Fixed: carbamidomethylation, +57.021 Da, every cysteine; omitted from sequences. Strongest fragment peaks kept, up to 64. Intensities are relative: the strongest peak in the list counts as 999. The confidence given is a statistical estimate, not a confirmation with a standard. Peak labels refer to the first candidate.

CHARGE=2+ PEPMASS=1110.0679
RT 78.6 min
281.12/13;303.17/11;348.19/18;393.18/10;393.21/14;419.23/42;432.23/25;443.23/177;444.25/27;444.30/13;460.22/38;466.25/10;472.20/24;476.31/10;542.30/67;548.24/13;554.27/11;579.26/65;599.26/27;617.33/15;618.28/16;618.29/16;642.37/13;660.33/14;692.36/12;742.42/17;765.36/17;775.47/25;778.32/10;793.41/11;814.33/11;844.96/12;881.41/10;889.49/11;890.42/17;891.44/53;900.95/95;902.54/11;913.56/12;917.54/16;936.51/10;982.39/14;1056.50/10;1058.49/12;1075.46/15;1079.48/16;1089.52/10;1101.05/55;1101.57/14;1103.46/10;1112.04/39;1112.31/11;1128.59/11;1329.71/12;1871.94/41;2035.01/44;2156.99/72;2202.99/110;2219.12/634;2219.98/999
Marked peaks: precursor+ = 2219.12, y4+ = 443.23, y17++ = 900.95, y5+ = 542.30, y19+ = 2035.01, b4+ = 419.23, y18+ = 1871.94, int PTTGD = 472.20, b3+ = 348.19, y7+ = 742.42, b9+ = 890.42, b6+ = 617.33, y12+ = 1329.71, y8+ = 889.49
Candidates:
1) IAYAPTTGDPITEFTVVPGNR (90%)
Chemical formula: C100H155N25O32; Matched intensity: 38%; Cleavages seen: 9 of 20; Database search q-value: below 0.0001; Observed mass: 2218.121 Da; Stretches of unproven order: I1-A2, P5-T6, T7-D9, P10-E13, T15-V16, P18-R21

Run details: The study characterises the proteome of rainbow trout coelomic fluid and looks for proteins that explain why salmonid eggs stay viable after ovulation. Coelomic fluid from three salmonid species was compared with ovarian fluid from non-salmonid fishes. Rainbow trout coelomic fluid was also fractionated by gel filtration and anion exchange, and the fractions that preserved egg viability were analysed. Digested with trypsin. The data come from timsTOF Pro.